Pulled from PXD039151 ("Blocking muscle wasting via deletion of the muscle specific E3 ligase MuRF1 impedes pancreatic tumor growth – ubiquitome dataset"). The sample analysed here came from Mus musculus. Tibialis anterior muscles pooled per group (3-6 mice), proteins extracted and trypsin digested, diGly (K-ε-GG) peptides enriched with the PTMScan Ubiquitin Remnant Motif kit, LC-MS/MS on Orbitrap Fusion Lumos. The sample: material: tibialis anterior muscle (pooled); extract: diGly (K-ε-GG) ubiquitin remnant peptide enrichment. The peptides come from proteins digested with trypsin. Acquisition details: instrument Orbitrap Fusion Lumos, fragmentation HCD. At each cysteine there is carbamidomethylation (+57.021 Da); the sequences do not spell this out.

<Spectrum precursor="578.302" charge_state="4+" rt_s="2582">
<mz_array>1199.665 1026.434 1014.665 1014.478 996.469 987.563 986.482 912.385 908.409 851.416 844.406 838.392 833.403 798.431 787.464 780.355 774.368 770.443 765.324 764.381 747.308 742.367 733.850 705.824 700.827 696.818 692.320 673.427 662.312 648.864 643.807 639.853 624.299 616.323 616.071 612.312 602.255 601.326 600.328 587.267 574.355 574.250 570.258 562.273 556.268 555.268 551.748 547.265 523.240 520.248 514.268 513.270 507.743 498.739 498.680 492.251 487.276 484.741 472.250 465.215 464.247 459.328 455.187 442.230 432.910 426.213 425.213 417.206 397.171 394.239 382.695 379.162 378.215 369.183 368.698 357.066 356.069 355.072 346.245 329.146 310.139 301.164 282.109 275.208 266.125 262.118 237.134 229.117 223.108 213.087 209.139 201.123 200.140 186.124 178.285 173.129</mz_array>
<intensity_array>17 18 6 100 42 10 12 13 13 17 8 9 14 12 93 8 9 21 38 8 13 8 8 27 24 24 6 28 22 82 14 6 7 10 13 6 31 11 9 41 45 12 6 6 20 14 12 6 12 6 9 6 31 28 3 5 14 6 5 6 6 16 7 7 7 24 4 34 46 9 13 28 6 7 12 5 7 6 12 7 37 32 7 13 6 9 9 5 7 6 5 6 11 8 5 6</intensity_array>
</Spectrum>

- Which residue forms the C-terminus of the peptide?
  Lysine, i.e. K.

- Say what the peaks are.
  275.21 (y2) | 346.25 (y3) | 459.33 (y4) | 574.36 (y5) | 673.43 (y6) | 787.46 (y7) | 394.24 (y7++) | 1199.67 (y11) | 600.33 (y11++) | 648.86 (y12++) | 432.91 (y12+++) | 237.13 (b2) | 487.28 (b4) | 601.33 (b5) | 301.16 (b5++) | 764.38 (b6) | 382.70 (b6++) | 851.42 (b7) | 426.21 (b7++) | 1014.48 (b8) | 507.74 (b8++) | 556.27 (b9++) | 662.31 (b11++) | 705.82 (b12++) | 770.44 (y7-NH3) | 639.85 (y12-H2O++) | 833.40 (b7-H2O) | 417.21 (b7-H2O++) | 996.47 (b8-H2O) | 498.74 (b8-H2O++) | 547.27 (b9-H2O++) | 696.82 (b12-H2O++) | 209.14 (a2) | 986.48 (a8) | 173.13 (internal SI-CO) | 200.14 (internal AK) | 201.12 (internal SI) | 213.09 (internal PD) | 229.12 (internal DL) | 310.14 (internal PPD) | 329.15 (internal NVD) | 397.17 (internal PPDS) | 442.23 (internal INVD) | 624.30 (internal PPDSIN)

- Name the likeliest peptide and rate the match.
  HVLHNYSYPPDSINVDLAKK - very high

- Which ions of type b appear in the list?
  b2, b4, b5, b6, b7, b8, b9, b11 and b12.